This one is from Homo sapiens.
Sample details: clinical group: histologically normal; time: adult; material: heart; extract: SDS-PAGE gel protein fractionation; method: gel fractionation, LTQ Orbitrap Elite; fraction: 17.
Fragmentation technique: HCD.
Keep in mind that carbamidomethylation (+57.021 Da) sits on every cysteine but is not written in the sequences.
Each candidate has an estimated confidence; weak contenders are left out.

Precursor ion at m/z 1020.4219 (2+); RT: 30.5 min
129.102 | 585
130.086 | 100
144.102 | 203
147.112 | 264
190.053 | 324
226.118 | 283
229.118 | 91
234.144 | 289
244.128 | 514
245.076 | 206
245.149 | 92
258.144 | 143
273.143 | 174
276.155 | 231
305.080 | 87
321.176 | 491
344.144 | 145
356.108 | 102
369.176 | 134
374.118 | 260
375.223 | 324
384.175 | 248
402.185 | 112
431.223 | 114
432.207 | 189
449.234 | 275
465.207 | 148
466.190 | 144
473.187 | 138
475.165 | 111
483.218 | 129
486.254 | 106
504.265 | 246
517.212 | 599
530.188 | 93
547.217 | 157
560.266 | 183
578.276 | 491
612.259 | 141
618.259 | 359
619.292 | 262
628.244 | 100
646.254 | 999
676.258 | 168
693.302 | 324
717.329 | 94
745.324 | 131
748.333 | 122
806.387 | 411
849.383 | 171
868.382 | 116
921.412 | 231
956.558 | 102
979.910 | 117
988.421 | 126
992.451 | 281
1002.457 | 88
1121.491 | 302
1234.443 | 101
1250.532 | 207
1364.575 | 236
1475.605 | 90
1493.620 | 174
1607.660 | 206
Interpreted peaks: 129.102 y_1-H2O; 244.128 internal DK; 321.176 y_3; 578.276 y_5; 806.387 y_7; 693.302 y_6; 190.053 b_1; 1121.491 y_10; 234.144 y_2; 992.451 y_9; 449.234 y_4; 147.112 y_1; 1364.575 y_12; 921.412 y_8; 1250.532 y_11; 245.076 internal DE; 1607.660 y_14; 432.207 y_4-NH3; 560.266 y_5-H2O; 1493.620 y_13; 676.258 b_5; 547.217 b_4; 344.144 internal DLD; 612.259 b_5-CH4SO; 473.187 internal DLDE; 369.176 b_3-CH4SO; 483.218 b_4-CH4SO; 988.421 parent-CH4SO 2+; 868.382 y_15 2+; 431.223 y_4-H2O; 1234.443 b_10; 130.086 y_1-NH3; 530.188 b_4-NH3; 229.118 internal DL; 1475.605 y_13-H2O; 305.080 b_2
First choice: (+42.01)-M(+15.99)DKNENEEADLDEQSSK
Confidence in the match: almost certain
Modified residues: acetylation on the N-terminus and oxidation on M1
Theoretical neutral mass: 2038.8273 Da
Matched intensity: 57%
From protein: Protein phosphatase 1 regulatory subunit 12B (PPP1R12B, O60237)
Location: 775-791